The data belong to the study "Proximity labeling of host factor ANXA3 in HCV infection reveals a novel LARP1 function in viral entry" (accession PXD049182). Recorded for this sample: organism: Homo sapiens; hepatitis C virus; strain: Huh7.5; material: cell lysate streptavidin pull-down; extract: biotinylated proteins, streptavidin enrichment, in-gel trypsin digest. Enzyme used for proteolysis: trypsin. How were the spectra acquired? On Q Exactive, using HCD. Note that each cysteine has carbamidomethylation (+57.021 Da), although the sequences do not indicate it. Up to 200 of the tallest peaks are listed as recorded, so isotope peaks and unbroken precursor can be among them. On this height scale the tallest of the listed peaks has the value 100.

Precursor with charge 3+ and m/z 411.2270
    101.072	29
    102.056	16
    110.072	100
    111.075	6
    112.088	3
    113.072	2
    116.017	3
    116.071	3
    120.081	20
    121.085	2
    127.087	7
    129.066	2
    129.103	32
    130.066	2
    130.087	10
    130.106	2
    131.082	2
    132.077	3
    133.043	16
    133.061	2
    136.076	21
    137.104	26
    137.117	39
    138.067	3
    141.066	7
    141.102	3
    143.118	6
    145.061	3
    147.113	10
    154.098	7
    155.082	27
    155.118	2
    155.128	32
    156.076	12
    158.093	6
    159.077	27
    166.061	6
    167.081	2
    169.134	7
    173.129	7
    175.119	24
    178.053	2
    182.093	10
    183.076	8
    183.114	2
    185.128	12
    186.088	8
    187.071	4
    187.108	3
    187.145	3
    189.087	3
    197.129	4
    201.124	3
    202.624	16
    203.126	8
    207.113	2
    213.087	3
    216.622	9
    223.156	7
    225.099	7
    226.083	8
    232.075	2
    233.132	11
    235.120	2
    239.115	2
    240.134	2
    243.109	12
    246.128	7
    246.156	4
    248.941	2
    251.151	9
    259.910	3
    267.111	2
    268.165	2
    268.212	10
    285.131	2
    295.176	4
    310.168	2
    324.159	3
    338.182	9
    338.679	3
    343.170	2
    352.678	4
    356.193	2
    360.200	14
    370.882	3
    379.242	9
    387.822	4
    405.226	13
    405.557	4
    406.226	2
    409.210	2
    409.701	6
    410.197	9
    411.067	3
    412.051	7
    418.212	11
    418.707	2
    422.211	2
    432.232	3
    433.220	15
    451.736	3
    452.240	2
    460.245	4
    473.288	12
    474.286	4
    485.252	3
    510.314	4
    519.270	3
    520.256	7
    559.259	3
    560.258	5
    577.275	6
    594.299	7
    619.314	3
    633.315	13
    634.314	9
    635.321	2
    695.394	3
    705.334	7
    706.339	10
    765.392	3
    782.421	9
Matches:
- QALHSGQNQLK[+8.0142] (confidence 99%)
Modified residues: a heavy SILAC label on K11
Chemical formula: C45[13C]6H86N16[15N]2O17
Source protein: Delta-1-pyrroline-5-carboxylate synthase (ALDH18A1, P54886)
Measured neutral mass: 1230.659 Da
Interpreted peaks:
- 155.128: y1
- 268.212: y2
- 510.314: y4
- 695.394: y6
- 782.421: y7
- 460.245: y8²⁺
- 594.299: b6
- 418.707: b8²⁺
- 137.117: y1-H2O
- 379.242: y3-NH3
- 765.392: y7-NH3
- 451.736: y8-NH3²⁺
- 182.093: b2-H2O
- 183.076: b2-NH3
- 295.176: b3-H2O
- 432.232: b4-H2O
- 433.220: b4-NH3
- 216.622: b4-H2O²⁺
- 519.270: b5-H2O
- 520.256: b5-NH3
- 577.275: b6-NH3
- 705.334: b7-NH3
- 352.678: b7-H2O²⁺
- 101.072: a1
- 405.226: parent-H2O³⁺
- 338.182: internal-LHS
- 356.193: internal-NQL
- 110.072: immonium H
- 111.075: immonium H M+1
- 405.557: parent-H2O³⁺ M+1
- 452.240: y8-NH3²⁺ M+1